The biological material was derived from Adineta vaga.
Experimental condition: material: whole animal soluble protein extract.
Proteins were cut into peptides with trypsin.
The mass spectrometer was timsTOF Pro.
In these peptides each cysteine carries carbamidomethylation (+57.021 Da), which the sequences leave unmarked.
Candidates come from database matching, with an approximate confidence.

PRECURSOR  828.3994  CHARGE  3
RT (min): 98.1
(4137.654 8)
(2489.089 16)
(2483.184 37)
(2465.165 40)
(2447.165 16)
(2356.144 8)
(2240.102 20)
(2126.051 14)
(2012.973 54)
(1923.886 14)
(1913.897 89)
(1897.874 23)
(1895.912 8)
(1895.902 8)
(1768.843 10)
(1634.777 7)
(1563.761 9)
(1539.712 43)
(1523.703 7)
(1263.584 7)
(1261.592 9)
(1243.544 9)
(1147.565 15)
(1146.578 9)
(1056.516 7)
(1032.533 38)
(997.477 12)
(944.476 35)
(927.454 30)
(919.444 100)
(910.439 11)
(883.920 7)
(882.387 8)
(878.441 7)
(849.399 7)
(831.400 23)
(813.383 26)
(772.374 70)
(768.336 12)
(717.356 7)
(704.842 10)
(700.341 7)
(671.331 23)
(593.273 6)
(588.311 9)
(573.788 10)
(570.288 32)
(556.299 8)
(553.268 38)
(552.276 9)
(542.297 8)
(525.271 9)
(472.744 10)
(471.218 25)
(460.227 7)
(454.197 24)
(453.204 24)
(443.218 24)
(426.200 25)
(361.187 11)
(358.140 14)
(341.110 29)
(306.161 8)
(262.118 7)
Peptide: QDNLVFNIMFDNIFTDLHMR
Match probability: 50%
Alternative assignments: QDNLVFNIMFDNIFTDIHMR (50%)
Fragment annotation for the first candidate: 306.16 [y2]; 443.22 [y3]; 556.30 [y4]; 671.33 [y5]; 772.37 [y6]; 919.44 [y7]; 460.23 [y7(2+)]; 1032.53 [y8]; 1146.58 [y9]; 573.79 [y9(2+)]; 1261.59 [y10]; 704.84 [y11(2+)]; 1539.71 [y12]; 883.92 [y14(2+)]; 1913.90 [y15]; 2012.97 [y16]; 2126.05 [y17]; 2240.10 [y18]; 358.14 [b3]; 471.22 [b4]; 570.29 [b5]; 717.36 [b6]; 831.40 [b7]; 944.48 [b8]; 1634.78 [y13-H2O]; 1895.90 [y15-H2O]; 341.11 [b3-NH3]; 453.20 [b4-H2O]; 454.20 [b4-NH3]; 552.28 [b5-H2O]; 553.27 [b5-NH3]; 700.34 [b6-NH3]; 813.38 [b7-H2O]; 927.45 [b8-NH3]; 542.30 [a5]; 2483.18 [precursor]; 262.12 [int(FN)]; 361.19 [int(VFN)]